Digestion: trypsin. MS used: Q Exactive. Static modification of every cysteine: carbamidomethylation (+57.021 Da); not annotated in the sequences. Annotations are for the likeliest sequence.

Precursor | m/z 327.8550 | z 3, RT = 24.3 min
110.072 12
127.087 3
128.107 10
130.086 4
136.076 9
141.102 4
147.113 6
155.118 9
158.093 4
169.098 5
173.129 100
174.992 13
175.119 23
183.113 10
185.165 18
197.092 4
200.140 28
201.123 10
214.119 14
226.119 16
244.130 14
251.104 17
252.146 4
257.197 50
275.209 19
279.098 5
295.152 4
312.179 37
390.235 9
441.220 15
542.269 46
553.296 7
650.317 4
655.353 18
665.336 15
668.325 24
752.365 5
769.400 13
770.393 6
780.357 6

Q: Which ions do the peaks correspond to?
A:
y1 +R: 175.12
y2 +H: 312.18
y3 +E: 441.22
y4 +T: 542.27
y5 +L: 655.35
y6 +N: 769.40
y1-NH3: 158.09
y2-NH3: 295.15
y6-NH3: 752.37
a2: 185.17
imm H: 110.07

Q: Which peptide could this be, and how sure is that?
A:
  IVNLTEHR, probability 99%